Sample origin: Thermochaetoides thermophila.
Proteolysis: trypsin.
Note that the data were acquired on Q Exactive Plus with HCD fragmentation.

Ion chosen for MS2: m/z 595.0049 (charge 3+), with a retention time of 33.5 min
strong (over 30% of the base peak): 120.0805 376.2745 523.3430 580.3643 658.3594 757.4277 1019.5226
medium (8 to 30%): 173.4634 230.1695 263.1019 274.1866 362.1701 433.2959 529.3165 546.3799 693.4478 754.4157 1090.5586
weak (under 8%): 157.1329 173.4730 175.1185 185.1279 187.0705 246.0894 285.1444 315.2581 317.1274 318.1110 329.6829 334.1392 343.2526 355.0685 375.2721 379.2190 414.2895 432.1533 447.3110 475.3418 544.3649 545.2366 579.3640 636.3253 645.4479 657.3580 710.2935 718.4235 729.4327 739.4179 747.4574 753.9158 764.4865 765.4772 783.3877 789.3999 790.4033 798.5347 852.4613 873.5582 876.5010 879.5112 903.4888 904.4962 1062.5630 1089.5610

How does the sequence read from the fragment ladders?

Neutral precursor mass: 1781.993 Da, from m/z 595.0049 at charge 3+.

The y series is read from the C-terminus and starts from water plus a proton (19.018):
y1 376.2745: +357.2567 = K(+229.16)
y2 523.3430: +147.0685 = F
y3 580.3643: +57.0213 = G
y4 693.4478: +113.0835 = L/I
y5 764.4865: +71.0387 = A
y6 879.5112: +115.0247 = D
Subtract the last y ion from the whole peptide (MH+): 903.49 = unidentified residues

For the b series, read from the N-terminus and start from a proton (1.007):
b1 343.2526: +342.2453 = L/I with the terminal +229.16
b2 414.2895: +71.0369 = A
b3 529.3165: +115.0270 = tentatively D
b4 658.3594: +129.0429 = E
b5 757.4277: +99.0683 = V
b6 904.4962: +147.0685 = F
b7 1019.5226: +115.0264 = D
b8 1090.5586: +71.0360 = A

So far the sequence reads [+229.1629]-LA[115.0270 Da]EVFDALGFK[+229.1629], with masses in place of the unread parts. Leu and Ile weigh the same, so both are written L.

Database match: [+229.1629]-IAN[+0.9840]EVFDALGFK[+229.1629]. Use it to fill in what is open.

N[+0.9840] weighs 115.027, for the gap of 115.0270.
Whole peptide: calculated 1781.997 Da, measured 1781.993.

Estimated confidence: 0.99
Peak labels: 376.2745 [y1], 523.3430 [y2], 580.3643 [y3], 693.4478 [y4], 764.4865 [y5], 879.5112 [y6], 343.2526 [b1], 414.2895 [b2], 529.3165 [b3], 658.3594 [b4], 757.4277 [b5], 904.4962 [b6], 1019.5226 [b7], 1090.5586 [b8], 747.4574 [y5-NH3], 739.4179 [b5-H2O], 315.2581 [a1], 729.4327 [a5], 876.5010 [a6], 1062.5630 [a8], 157.1329 [AL-CO internal], 185.1279 [AL internal], 187.0705 [AN[+0.9840] internal], 263.1019 [FD internal], 334.1392 [FDA internal], 362.1701 [VFD internal], 120.0805 [F immonium], 230.1695 [whole tag]